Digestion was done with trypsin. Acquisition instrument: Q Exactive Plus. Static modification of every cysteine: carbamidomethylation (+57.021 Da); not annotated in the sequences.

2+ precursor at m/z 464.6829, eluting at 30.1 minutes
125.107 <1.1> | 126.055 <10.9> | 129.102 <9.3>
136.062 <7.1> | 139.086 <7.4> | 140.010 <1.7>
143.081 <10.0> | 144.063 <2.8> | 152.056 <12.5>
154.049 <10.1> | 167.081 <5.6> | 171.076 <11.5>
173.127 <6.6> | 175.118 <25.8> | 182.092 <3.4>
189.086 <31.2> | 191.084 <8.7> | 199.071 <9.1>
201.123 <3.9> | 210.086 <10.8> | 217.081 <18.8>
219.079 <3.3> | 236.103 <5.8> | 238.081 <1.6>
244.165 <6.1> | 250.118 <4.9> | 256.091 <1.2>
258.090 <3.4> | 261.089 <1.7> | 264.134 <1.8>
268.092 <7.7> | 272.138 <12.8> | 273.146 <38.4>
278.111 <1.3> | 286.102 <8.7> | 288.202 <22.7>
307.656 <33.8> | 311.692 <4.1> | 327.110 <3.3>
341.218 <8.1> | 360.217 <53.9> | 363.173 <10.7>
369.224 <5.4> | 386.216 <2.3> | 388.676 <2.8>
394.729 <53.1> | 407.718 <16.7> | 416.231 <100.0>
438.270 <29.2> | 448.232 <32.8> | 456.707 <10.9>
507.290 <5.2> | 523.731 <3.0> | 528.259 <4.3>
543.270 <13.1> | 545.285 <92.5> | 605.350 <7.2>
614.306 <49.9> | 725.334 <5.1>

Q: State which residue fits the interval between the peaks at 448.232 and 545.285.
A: For a gap of 97.053, the match is proline (P), with residue mass 97.053.

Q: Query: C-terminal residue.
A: Arginine, written R.

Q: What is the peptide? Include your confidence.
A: SES[+79.9663]PCLR
Confidence in the match: very strong

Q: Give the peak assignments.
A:
y1 175.118
y2 288.202
y3 448.232
y4 545.285
y4 2+ 273.146
b2 217.081
y4-NH3 528.259
y5-H3PO4 614.306
y5-H3PO4 2+ 307.656
b2-H2O 199.071
b3-H3PO4 286.102
a2 189.086
internal-PC 258.090

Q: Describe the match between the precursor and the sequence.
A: Compared with the calculated m/z (464.6833), the error amounts to -1.0 ppm.